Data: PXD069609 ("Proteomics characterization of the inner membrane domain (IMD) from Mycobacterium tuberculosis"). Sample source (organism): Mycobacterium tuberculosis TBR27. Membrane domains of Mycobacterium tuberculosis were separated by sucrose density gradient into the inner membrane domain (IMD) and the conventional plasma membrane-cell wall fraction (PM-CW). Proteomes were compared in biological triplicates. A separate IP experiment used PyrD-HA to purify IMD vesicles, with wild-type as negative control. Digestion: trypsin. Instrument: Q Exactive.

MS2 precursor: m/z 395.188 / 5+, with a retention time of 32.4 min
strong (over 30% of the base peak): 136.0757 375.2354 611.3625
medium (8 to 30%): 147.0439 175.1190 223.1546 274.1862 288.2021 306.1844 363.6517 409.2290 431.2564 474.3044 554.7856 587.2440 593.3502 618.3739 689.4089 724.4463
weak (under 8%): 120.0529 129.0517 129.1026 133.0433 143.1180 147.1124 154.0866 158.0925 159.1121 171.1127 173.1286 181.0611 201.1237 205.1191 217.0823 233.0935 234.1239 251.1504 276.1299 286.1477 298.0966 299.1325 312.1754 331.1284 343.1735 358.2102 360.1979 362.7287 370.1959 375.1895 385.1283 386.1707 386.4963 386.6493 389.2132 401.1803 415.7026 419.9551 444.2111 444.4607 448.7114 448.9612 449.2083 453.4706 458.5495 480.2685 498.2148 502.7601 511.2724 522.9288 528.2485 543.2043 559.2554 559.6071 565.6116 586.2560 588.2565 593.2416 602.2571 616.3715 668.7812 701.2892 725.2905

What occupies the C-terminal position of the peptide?
Arginine, symbol R.

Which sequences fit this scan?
{"YDEREGNSC(cam)HIHVSLR": "very strong, 99%"}

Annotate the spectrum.
* 133.04 = C(cam) immonium
* 136.08 = Y immonium
* 158.09 = y1-NH3
* 173.13 = SL-CO internal
* 175.12 = y1
* 201.12 = SL internal
* 223.15 = HI-CO internal
* 251.15 = HI internal
* 286.15 = ER internal
* 288.20 = y2
* 298.10 = C(cam)H internal
* 306.18 = y5^2
* 343.17 = REG internal
* 358.21 = y3-NH3
* 362.73 = y6^2
* 370.20 = y9^3
* 375.24 = y3
* 385.13 = SC(cam)H internal
* 401.18 = DER internal
* 431.26 = y7^2
* 474.30 = y4
* 498.21 = SC(cam)HI internal
* 502.76 = y8-NH3^2
* 511.27 = y8^2
* 554.79 = y9^2
* 593.35 = y5-H2O
* 611.36 = y5
* 724.45 = y6

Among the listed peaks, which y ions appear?
y1, y2, y3, y4, y5, y6, y7, y8 and y9.